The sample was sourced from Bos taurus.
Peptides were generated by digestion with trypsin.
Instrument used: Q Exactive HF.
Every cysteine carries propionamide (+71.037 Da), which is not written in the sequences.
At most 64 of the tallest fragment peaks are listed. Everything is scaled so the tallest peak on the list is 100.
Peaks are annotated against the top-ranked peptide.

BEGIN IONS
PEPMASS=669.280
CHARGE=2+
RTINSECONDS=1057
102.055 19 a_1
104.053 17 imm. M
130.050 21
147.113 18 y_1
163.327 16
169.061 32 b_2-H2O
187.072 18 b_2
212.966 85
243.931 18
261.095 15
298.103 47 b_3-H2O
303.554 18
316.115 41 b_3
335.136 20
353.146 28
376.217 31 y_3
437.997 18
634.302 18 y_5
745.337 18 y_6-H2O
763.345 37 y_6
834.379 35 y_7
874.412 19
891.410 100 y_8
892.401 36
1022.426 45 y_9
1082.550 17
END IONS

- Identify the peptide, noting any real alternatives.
  EGEMGAEEETQK (99%)

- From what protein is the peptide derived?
  Bucentaur-2 (BCNT2, A0AAF7AHM4), residues 36 to 47 (other genes whose proteins hold it: 1).

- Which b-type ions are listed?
  b2 and b3.

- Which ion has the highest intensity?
  mz=891.410; ion=y_8; description=the last 8 residues (GAEEETQK), charge 1+